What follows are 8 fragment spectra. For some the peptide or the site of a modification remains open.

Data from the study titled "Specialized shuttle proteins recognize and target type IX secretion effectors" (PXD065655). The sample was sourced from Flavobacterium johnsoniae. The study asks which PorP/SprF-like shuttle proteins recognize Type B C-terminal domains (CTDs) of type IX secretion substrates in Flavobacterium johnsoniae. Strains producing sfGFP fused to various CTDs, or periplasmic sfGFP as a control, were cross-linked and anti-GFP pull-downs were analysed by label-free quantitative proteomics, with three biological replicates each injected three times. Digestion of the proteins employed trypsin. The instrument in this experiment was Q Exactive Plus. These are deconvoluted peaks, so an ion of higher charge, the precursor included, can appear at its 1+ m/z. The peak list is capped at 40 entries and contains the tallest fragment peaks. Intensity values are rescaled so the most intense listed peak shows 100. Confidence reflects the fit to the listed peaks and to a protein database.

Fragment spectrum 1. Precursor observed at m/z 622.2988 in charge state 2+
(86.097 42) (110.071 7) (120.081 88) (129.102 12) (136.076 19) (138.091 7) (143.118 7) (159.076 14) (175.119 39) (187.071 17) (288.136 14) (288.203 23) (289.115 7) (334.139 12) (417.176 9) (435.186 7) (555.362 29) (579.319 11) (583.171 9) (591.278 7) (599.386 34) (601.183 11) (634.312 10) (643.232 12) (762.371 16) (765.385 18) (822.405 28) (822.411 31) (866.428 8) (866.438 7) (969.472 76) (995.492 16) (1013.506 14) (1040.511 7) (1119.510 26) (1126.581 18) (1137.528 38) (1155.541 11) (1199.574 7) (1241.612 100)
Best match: DAFTADPTLLR + an aluminium ion in place of three protons (+23.958 Da) (site open)
Probability: 0.90
Peak identities: imm L/I = 86.097, imm F = 120.081, a2 = 159.076, y1 = 175.119, b2 = 187.071, y2 = 288.203, b3 = 334.139, b4-H2O = 417.176, b4 = 435.186, y5 = 599.386

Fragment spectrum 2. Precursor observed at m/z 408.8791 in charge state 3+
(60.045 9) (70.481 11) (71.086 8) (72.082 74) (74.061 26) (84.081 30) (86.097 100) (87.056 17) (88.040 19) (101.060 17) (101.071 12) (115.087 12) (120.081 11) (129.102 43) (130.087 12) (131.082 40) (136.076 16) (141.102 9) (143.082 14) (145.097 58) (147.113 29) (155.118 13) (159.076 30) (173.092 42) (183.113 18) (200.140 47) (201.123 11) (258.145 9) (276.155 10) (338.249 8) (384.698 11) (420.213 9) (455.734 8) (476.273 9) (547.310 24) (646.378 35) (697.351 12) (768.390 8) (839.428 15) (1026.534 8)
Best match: NLSAAAD(cam)SYKK
Probability: 0.55
Other candidates: NLSAAADSYK(cam)K, 0.15
Peak identities, taking the likeliest candidate: imm S = 60.045, y1 2+ = 74.061, imm K-NH3 = 84.081, imm L/I = 86.097, a1 = 87.056, y1-H2O = 129.102, y1-NH3 = 130.087, imm Y = 136.076, y1 = 147.113, a2 = 200.140, y6 2+ = 384.698, y7 2+ = 420.213, y8 2+ = 455.734, y5 = 697.351, y6 = 768.390, y7 = 839.428

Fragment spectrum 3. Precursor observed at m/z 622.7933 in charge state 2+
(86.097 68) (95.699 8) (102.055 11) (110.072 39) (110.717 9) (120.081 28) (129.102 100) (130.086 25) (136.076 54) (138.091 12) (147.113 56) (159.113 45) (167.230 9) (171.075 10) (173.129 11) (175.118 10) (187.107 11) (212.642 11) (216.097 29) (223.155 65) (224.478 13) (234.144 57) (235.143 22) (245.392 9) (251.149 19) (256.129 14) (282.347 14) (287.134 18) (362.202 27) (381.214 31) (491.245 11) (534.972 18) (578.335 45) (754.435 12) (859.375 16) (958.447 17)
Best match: NTAVFSDEYAK
Probability: 0.99
Peak identities: imm E = 102.055, imm F = 120.081, y1-H2O = 129.102, y1-NH3 = 130.086, imm Y = 136.076, y1 = 147.113, b2 = 216.097, b3 = 287.134, y3 = 381.214, y7 = 859.375, y8 = 958.447

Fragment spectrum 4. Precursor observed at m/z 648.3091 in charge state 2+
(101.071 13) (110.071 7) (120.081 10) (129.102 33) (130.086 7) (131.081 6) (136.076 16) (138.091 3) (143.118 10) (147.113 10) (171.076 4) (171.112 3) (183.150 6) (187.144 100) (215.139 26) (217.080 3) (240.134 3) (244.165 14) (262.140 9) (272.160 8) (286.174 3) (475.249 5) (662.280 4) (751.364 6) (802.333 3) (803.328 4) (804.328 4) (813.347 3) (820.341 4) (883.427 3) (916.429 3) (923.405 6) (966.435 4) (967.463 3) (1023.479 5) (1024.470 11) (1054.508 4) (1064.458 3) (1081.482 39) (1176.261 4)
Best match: TLGTGDFENVKD
Probability: 0.99
Peak identities: imm F = 120.081, LG-CO internal = 143.118, LG internal = 171.112, a2 = 187.144, b2 = 215.139, a3 = 244.165, y2 = 262.140, b3 = 272.160, y4 = 475.249, y6 = 751.364, y8 = 923.405, y10-NH3 = 1064.458, y10 = 1081.482

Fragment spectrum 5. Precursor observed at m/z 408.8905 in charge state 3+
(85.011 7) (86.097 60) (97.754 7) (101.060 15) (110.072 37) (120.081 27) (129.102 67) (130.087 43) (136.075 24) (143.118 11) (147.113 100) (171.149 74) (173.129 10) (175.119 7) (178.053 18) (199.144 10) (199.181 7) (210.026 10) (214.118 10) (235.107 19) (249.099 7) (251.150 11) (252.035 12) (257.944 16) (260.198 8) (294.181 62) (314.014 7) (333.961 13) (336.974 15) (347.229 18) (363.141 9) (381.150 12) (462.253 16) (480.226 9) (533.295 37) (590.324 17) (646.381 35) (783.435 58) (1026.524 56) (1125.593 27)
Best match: VVNEHLAN(deam)SLK
Probability: 0.99
Peak identities: imm L/I = 86.097, imm H = 110.072, y1-H2O = 129.102, y1-NH3 = 130.087, y1 = 147.113, a2 = 171.149, b2 = 199.144, VN internal = 214.118, HL internal = 251.150, y2 = 260.198, y3 = 347.229, NEH-H2O internal = 363.141, NEH internal = 381.150, y4 = 462.253, y5 = 533.295, y6 = 646.381, y7 = 783.435, y9 = 1026.524, y10 = 1125.593

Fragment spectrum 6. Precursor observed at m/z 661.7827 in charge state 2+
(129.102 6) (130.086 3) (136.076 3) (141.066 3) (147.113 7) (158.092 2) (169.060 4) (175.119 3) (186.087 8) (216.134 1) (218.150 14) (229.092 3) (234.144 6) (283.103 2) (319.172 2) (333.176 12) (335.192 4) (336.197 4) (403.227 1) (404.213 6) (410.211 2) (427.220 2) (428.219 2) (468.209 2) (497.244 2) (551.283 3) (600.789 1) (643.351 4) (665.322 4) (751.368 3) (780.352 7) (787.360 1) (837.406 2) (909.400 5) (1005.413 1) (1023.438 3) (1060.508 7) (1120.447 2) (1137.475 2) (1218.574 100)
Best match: ANNNEDNFAN(deam)AK
Probability: 0.99
Peak identities: y1-H2O = 129.102, y1-NH3 = 130.086, y1 = 147.113, a2 = 158.092, b2-NH3 = 169.060, b2 = 186.087, y2 = 218.150, b3-NH3 = 283.103, y3 = 333.176, y4 = 404.213, y5 = 551.283, y6 = 665.322, y7 = 780.352, y8 = 909.400, y9 = 1023.438, y10-NH3 = 1120.447, y10 = 1137.475

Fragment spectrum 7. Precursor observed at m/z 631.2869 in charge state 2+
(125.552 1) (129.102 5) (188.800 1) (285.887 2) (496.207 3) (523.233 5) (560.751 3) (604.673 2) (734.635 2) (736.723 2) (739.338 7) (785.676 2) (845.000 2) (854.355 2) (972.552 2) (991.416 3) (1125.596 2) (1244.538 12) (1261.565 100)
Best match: NRHDYNTE(cam)R
Probability: 0.35
Peak identities: y7 2+ = 496.207, b4 = 523.233, y5 = 739.338, y6 = 854.355, y7 = 991.416, prec = 1261.565

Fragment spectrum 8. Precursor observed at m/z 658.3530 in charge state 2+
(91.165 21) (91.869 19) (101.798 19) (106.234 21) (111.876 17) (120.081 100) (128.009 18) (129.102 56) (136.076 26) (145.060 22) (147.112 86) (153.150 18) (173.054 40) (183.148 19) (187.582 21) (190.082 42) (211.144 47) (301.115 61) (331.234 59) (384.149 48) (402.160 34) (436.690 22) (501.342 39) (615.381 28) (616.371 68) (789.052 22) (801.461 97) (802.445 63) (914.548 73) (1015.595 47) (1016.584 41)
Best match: N(deam)GQTLWNGLALK
Probability: 0.98
Peak identities: y1-H2O = 129.102, a2 = 145.060, y1 = 147.112, b2 = 173.054, b3 = 301.115, y3 = 331.234, b4-H2O = 384.149, b4 = 402.160, y5 = 501.342, y6 = 615.381, y7 = 801.461, y8 = 914.548, y9 = 1015.595